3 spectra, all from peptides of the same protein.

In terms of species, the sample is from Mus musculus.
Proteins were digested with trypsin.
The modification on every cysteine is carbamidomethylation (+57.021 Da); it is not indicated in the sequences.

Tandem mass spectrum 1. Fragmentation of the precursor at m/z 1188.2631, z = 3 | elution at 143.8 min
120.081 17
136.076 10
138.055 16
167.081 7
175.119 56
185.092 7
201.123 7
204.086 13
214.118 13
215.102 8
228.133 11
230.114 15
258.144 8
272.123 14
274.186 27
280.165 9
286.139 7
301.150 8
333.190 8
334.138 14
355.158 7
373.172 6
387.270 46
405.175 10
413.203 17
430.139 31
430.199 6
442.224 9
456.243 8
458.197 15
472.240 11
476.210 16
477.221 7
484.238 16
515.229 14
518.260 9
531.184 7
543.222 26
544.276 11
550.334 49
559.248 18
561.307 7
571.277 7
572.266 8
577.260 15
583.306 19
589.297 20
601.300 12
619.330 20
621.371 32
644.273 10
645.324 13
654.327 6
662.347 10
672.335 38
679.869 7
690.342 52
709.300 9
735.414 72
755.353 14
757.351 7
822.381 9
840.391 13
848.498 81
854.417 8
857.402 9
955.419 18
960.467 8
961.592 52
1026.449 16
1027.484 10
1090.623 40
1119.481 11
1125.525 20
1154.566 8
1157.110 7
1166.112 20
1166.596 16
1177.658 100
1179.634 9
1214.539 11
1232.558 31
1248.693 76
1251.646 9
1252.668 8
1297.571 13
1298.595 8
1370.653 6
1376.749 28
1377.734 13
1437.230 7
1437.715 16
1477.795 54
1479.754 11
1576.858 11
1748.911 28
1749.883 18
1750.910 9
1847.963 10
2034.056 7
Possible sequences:
#1 AAAFDLTPCGDLPSLDAVGDVTQASEILNAYLVR (secure)
Assigned peaks: 120.08 -> immonium F | 136.08 -> immonium Y | 167.08 -> internal-PS-H2O | 175.12 -> y1 | 185.09 -> internal-PS | 201.12 -> internal-SL | 214.12 -> b3 | 215.10 -> internal-DV | 228.13 -> internal-LN | 230.11 -> internal-TQ | 272.12 -> internal-VGD | 274.19 -> y2 | 286.14 -> internal-GDL | 301.15 -> internal-TQA | 334.14 -> internal-AFD | 373.17 -> internal-GDVT | 387.27 -> y3 | 405.18 -> internal-AAFD | 413.20 -> internal-DLPS | 430.14 -> internal-PCGD | 458.20 -> b5-H2O | 476.21 -> b5 | 484.24 -> internal-PSLDA | 543.22 -> internal-PCGDL | 550.33 -> y4 | 583.31 -> internal-PSLDAV | 589.30 -> b6 | 621.37 -> y5 | 662.35 -> a7 | 672.34 -> b7-H2O | 679.87 -> y12-H2O^2 | 690.34 -> b7 | 735.41 -> y6 | 848.50 -> y7 | 1090.62 -> y9 | 1119.48 -> b11 | 1157.11 -> y22-H2O^2 | 1166.11 -> y22^2 | 1177.66 -> y10 | 1214.54 -> b12-H2O | 1232.56 -> b12 | 1248.69 -> y11 | 1376.75 -> y12 | 1437.23 -> y27^2 | 1477.80 -> y13 | 1576.86 -> y14 | 1748.91 -> y16 | 1847.96 -> y17 | 2034.06 -> y19

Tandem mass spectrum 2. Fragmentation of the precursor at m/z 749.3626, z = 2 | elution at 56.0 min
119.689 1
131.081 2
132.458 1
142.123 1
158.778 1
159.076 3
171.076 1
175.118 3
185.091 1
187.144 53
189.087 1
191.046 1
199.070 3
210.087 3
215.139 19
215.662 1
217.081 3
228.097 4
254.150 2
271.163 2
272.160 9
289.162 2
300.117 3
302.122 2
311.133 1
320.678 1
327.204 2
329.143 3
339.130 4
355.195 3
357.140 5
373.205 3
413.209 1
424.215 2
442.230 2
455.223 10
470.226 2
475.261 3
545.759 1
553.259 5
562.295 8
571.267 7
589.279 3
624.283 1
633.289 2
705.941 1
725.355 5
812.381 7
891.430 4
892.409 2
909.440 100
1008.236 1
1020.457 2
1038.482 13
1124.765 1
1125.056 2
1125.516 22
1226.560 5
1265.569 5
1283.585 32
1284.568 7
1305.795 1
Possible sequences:
#1 TLGTSEPSYSSVNR (secure)
Assigned peaks: 131.08 -> internal-GT-CO | 159.08 -> internal-GT | 171.08 -> internal-TS-H2O | 175.12 -> y1 | 185.09 -> internal-PS | 187.14 -> a2 | 189.09 -> internal-TS | 199.07 -> internal-SE-H2O | 215.14 -> b2 | 217.08 -> internal-SE | 254.15 -> b3-H2O | 272.16 -> b3 | 289.16 -> y2 | 355.20 -> b4-H2O | 373.21 -> b4 | 442.23 -> b5-H2O | 455.22 -> y8^2 | 475.26 -> y4 | 562.30 -> y5 | 571.27 -> b6-H2O | 589.28 -> b6 | 633.29 -> y12-H2O^2 | 725.36 -> y6 | 812.38 -> y7 | 891.43 -> y8-H2O | 892.41 -> y8-NH3 | 909.44 -> y8 | 1038.48 -> y9 | 1125.52 -> y10 | 1226.56 -> y11 | 1265.57 -> y12-H2O | 1283.59 -> y12

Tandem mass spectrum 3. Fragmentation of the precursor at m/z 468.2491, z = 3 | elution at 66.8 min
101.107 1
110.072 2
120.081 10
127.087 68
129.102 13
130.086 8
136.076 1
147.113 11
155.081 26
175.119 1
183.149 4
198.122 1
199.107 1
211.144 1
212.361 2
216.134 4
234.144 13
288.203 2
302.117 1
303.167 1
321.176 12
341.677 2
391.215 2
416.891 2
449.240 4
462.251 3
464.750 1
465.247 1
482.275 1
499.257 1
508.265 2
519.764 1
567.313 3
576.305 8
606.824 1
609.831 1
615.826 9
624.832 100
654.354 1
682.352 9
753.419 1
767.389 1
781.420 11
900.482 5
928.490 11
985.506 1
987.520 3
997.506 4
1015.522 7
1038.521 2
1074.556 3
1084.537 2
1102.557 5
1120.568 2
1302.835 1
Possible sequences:
#1 GPPLDRAEVFSSK (secure)
Assigned peaks: 101.11 -> immonium K | 120.08 -> immonium F | 127.09 -> a2 | 129.10 -> y1-H2O | 130.09 -> y1-NH3 | 147.11 -> y1 | 155.08 -> b2 | 183.15 -> internal-PL-CO | 211.14 -> internal-PL | 216.13 -> y2-H2O | 234.14 -> y2 | 303.17 -> y3-H2O | 321.18 -> y3 | 416.89 -> y11^3 | 449.24 -> y12^3 | 462.25 -> y8^2 | 482.28 -> internal-PLDR | 519.76 -> y9^2 | 567.31 -> y5 | 576.31 -> y10^2 | 615.83 -> y11-H2O^2 | 624.83 -> y11^2 | 682.35 -> internal-PLDRAE | 767.39 -> y7 | 1038.52 -> y9

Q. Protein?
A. Uroplakin-3a (Upk3a, Q9JKX8).

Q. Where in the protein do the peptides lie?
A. AAAFDLTPCGDLPSLDAVGDVTQASEILNAYLVR (102-135), TLGTSEPSYSSVNR (258-271), GPPLDRAEVFSSK (272-284).

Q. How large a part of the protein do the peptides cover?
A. covered=61; length=287 residues; coverage=21%